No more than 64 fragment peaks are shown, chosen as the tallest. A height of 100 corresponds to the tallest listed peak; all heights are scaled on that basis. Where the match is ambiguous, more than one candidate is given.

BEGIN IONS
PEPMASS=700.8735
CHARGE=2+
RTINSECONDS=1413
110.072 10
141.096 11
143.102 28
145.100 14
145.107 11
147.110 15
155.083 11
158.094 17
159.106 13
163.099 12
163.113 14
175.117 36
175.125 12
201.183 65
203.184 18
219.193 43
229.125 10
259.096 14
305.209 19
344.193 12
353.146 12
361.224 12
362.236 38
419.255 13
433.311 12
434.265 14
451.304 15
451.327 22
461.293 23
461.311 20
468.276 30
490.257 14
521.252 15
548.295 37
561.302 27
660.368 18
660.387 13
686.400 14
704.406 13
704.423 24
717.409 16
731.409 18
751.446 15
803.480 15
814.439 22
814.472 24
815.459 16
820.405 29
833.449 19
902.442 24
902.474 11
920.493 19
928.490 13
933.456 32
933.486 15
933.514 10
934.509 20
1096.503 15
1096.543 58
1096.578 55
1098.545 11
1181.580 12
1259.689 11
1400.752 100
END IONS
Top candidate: (itraq8)-YLGLENMTR (confidence 0.90)
Elemental formula: C54[13C]7H101N16[15N]O18S; Theoretical neutral mass: 1399.7436 Da; Mass error: -8.0 ppm; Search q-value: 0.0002; Residues the ladder does not order: G3-E5, N6-T8
Ions assigned: 158.094 y1-17; 175.117 y1; 468.276 b1; 521.252 y4; 820.405 y7; 933.486 y8; 1400.752 prec
Probably co-isolated: (itraq8)-NELDGSFTSDAVAESVR, charge 3, m/z 701.02; its peaks: 561.302 y5; 660.368 y6; 731.409 y7; 1181.580 y11

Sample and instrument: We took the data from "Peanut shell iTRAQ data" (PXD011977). Biological source: Arachis hypogaea. Experimental condition: run type: fraction series; material: shell; extract: high-pH reversed-phase peptide fraction; itraq channels: mixed treatment conditions. Proteins were subjected to digestion with trypsin. The instrument used was TripleTOF 5600.